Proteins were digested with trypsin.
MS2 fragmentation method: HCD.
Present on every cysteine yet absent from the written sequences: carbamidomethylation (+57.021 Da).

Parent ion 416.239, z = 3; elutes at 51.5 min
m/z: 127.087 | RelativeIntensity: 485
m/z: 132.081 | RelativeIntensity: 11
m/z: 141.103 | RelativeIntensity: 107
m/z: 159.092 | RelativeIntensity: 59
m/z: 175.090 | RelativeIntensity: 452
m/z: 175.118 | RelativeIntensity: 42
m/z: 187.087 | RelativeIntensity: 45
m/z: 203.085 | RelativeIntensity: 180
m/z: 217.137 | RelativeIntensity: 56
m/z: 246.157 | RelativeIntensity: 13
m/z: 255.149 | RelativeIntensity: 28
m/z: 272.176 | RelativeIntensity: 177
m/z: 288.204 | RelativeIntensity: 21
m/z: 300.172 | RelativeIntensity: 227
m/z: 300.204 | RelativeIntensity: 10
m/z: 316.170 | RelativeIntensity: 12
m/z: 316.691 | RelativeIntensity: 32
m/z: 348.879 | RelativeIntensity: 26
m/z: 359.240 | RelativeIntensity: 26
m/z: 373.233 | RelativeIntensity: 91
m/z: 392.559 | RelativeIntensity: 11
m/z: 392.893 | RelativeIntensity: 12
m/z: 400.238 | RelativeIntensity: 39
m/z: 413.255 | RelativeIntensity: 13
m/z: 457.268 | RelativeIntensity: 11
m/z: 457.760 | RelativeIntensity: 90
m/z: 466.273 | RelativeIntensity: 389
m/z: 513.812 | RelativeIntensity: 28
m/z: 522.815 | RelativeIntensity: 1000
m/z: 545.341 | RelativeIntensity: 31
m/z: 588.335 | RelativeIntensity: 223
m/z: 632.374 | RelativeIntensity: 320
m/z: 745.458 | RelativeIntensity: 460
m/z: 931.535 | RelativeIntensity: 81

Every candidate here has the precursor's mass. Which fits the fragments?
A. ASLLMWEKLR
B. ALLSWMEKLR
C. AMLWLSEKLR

The answer is C. b and y ion matches: 4 for A, 4 for B and 13 for C.

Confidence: 99%
Annotated peaks: {"imm(W)": 159.09, "a2": 175.09, "y1": 175.12, "b2": 203.09, "internal LW-CO": 272.18, "y2": 288.20, "internal LW": 300.17, "b3": 316.17, "y5²⁺": 316.69, "y8³⁺": 348.88, "y6²⁺": 373.23, "y9³⁺": 392.56, "y9³⁺ iso1": 392.89, "internal LWL": 413.26, "y7-H2O²⁺": 457.27, "y7-NH3²⁺": 457.76, "y7²⁺": 466.27, "y8-H2O²⁺": 513.81, "y8²⁺": 522.82, "y4": 545.34, "y9²⁺": 588.34, "y5": 632.37, "y6": 745.46, "y7": 931.54}